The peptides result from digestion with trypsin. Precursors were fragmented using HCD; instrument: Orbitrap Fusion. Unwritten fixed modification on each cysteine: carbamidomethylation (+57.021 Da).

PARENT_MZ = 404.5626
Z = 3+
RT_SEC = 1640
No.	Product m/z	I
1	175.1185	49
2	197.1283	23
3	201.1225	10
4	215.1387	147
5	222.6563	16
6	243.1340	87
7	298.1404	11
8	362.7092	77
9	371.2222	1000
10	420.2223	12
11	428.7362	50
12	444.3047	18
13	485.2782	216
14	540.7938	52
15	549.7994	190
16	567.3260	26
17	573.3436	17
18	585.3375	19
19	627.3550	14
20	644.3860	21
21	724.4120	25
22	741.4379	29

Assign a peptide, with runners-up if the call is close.
1. LELDPAEIRR | almost certain

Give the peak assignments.
y1	175.1185
a2	215.1387
y3++	222.6563
b2	243.1340
int(PAE)	298.1404
y6-NH3++	362.7092
y6++	371.2222
y7-NH3++	420.2223
y7++	428.7362
y3	444.3047
y8++	485.2782
y9-H2O++	540.7938
y9++	549.7994
int(PAEIR)	567.3260
y4	573.3436
y5-NH3	627.3550
y5	644.3860
y6-NH3	724.4120
y6	741.4379

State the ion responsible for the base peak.
Peak m/z 371.2222 -> y6++: the last 6 residues (PAEIRR), charge 2+.

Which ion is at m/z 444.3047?
m/z 444.3047 is assigned as y3, that is, the last 3 residues (IRR), charge 1+.

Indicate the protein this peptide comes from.
Carbon monoxide dehydrogenase large chain (cutL1, A0A0D8FW69), residues 394 to 403.